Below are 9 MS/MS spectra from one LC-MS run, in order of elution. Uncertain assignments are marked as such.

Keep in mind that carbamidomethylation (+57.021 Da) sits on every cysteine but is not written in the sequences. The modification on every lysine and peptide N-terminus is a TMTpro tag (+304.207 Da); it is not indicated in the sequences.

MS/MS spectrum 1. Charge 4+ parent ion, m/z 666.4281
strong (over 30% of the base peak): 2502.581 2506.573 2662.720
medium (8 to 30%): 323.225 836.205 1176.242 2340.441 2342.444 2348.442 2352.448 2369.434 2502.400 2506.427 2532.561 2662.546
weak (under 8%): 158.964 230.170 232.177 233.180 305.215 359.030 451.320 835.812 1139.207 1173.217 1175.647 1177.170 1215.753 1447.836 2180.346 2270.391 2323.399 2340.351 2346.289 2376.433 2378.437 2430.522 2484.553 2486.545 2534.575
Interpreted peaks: none made
Call: unidentified

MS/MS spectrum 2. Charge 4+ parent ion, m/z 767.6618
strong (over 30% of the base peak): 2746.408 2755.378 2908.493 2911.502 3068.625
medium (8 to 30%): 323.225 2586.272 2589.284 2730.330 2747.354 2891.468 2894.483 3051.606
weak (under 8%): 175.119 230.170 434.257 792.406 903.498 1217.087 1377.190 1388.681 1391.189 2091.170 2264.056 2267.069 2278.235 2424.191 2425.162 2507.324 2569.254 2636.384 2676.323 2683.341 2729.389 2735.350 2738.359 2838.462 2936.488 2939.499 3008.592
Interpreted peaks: none made
Call: unknown

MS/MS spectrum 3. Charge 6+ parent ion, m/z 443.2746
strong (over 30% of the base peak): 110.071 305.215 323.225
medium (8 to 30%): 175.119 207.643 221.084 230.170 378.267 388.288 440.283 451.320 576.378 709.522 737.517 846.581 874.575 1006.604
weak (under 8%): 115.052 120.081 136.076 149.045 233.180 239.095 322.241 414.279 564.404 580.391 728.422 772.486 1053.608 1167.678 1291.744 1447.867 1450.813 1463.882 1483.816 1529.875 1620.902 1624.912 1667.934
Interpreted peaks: none made
Call: unidentified

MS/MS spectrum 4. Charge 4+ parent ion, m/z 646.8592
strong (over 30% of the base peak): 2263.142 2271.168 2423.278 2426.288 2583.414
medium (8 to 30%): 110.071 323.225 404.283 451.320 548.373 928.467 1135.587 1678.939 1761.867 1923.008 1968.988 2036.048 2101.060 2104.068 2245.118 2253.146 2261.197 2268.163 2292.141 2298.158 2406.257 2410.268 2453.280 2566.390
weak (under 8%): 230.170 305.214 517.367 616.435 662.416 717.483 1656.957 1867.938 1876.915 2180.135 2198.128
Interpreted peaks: none made
Call: unknown

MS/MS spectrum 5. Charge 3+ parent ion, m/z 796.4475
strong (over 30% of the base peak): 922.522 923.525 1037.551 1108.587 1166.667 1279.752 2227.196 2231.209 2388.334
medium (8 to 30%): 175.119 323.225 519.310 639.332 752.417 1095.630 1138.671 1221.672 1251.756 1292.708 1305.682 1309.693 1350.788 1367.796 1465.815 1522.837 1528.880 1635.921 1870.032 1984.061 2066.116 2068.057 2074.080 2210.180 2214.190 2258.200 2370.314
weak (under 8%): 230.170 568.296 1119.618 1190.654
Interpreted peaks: none made
Call: unassigned

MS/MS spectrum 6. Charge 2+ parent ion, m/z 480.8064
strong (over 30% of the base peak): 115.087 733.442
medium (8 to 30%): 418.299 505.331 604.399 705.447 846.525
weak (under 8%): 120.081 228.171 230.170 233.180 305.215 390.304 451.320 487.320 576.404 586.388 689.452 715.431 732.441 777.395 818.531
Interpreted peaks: none made
Call: not identified

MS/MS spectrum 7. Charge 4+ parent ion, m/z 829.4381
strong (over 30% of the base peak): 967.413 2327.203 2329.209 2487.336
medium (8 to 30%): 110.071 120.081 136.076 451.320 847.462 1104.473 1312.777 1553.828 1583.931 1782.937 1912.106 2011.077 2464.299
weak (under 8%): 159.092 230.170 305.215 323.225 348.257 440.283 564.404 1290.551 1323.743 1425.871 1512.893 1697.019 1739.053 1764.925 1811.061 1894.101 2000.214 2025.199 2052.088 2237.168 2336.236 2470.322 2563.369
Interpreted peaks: none made
Call: unidentified

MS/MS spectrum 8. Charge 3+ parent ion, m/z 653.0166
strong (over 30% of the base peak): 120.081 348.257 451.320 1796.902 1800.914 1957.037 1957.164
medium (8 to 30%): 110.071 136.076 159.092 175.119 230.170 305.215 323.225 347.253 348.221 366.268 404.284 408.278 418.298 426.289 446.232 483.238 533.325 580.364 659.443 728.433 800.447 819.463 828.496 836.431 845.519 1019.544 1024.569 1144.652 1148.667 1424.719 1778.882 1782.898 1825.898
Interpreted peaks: none made
Call: none found

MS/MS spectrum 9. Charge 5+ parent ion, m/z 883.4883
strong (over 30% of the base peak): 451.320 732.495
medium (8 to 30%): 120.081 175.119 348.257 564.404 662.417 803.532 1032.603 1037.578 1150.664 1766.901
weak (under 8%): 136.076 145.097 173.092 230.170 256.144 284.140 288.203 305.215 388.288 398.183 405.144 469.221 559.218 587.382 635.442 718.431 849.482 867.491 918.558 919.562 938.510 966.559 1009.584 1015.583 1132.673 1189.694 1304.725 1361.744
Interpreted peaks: none made
Call: unknown

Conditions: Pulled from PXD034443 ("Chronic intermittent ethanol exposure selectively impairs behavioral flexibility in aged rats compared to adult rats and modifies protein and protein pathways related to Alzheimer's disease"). Source organism: Rattus norvegicus. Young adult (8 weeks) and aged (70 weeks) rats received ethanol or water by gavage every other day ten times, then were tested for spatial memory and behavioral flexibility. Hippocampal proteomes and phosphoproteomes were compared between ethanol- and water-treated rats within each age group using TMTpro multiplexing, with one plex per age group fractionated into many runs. Experimental condition: material: hippocampus; time: aged (70 weeks old at start); tmt mix: ethanol gavage and water gavage rats; fraction: 9. The peptides result from digestion with trypsin. The instrument in this experiment was Q Exactive HF.